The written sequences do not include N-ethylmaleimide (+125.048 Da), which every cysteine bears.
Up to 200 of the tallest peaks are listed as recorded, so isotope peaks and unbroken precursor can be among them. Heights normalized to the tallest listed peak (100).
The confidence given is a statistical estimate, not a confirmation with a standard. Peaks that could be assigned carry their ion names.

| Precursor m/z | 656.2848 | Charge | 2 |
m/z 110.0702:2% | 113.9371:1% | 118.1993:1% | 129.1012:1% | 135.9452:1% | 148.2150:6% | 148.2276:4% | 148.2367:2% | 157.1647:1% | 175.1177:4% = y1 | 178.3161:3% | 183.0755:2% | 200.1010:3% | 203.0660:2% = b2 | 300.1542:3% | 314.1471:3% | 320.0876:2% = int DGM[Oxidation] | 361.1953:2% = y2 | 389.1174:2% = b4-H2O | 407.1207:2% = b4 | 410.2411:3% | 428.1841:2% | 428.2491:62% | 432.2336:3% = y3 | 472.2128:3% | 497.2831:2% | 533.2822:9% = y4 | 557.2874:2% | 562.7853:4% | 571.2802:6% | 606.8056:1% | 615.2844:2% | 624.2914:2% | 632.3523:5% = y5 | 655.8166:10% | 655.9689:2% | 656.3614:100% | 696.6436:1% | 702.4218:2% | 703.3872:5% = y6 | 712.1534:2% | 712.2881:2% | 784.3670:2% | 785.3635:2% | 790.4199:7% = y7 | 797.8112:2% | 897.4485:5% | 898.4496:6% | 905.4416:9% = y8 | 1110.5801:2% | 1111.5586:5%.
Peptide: SDGM[Oxidation]DSAVTAWR
Chance of being right: 0.99
Modifications: oxidation on M4 | Chemical formula: C53H82N16O21S | Precursor error: -0.8 ppm | Share of listed intensity explained: 16% | Bond coverage: 9 of 11 | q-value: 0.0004 | Precursor neutral mass: 1310.555 Da | Residues whose order the peaks leave open: S1-D2, G3-M4

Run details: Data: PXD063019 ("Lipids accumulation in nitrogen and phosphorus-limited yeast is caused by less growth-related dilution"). Species in the dataset: Yarrowia lipolytica and Rhodotorula toruloides. Sample details: strain: IFO0880; material: cells; method: label-free data-dependent acquisition, Orbitrap Fusion Lumos. The protease used was trypsin. The data were collected using HCD fragmentation.